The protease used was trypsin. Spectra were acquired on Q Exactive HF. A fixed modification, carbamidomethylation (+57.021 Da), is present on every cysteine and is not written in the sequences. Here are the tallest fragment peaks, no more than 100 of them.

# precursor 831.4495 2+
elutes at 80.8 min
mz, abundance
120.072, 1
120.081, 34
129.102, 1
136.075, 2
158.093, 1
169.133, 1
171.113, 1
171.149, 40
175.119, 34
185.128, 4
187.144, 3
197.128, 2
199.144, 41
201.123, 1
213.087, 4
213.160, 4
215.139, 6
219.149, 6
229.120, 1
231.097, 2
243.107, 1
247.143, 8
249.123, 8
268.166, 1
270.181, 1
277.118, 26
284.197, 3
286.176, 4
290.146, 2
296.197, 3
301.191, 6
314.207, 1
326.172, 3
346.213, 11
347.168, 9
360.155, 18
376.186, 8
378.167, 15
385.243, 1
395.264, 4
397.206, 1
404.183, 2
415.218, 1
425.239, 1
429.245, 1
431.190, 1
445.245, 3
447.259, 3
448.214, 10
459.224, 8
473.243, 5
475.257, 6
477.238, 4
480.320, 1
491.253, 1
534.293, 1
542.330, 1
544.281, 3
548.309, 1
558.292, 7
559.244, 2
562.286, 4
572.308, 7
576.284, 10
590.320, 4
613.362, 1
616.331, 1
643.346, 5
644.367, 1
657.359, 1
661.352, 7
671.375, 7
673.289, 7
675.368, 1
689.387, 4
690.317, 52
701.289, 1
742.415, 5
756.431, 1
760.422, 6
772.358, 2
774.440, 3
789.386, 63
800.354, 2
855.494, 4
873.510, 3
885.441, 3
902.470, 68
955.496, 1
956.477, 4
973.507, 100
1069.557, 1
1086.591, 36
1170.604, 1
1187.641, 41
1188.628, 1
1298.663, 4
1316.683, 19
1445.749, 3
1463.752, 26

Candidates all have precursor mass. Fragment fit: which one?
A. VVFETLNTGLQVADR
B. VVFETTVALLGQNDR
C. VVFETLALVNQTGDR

C
Matched fragment ions of the b and y series: 11 for A, 10 for B and 18 for C.

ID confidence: 99%
Peaks accounted for: 973.507 = y9+, 902.470 = y8+, 789.386 = y7+, 690.317 = y6+, 1187.641 = y11+, 199.144 = b2+, 171.149 = a2+, 1086.591 = y10+, 120.081 = imm(F), 175.119 = y1+, 277.118 = int(FE), 1463.752 = y13+, 1316.683 = y12+, 360.155 = int(FET-H2O), 378.167 = int(FET), 346.213 = b3+, 448.214 = y4+, 347.168 = y3+, 376.186 = int(VFE), 249.123 = int(FE-CO), 247.143 = int(VF), 558.292 = b5-H2O+, 671.375 = b6-H2O+, 673.289 = y6-NH3+, 760.422 = b7+, 475.257 = b4+, 219.149 = int(VF-CO), 215.139 = int(TL), 742.415 = b7-H2O+, 477.238 = int(VFET), 286.176 = int(TLA), 689.387 = b6+, 1298.663 = y12-H2O+, 213.087 = int(ET-H2O), 185.128 = int(LA), 956.477 = y9-NH3+, 213.160 = int(LV), 855.494 = b8-H2O+, 885.441 = y8-NH3+, 447.259 = a4+, 284.197 = int(ALV), 187.144 = int(TL-CO), 1445.749 = y13-H2O+, 873.510 = b8+, 772.358 = y7-NH3+, 290.146 = y2+, 231.097 = int(ET), 197.128 = int(TL-H2O), 559.244 = y5-NH3+, 955.496 = y9-H2O+, 491.253 = int(FETL), 243.107 = int(NQ), 1170.604 = y11-NH3+, 415.218 = int(ETLA), 431.190 = y4-NH3+, 268.166 = int(TLA-H2O), 1069.557 = y10-NH3+, 158.093 = y1-NH3+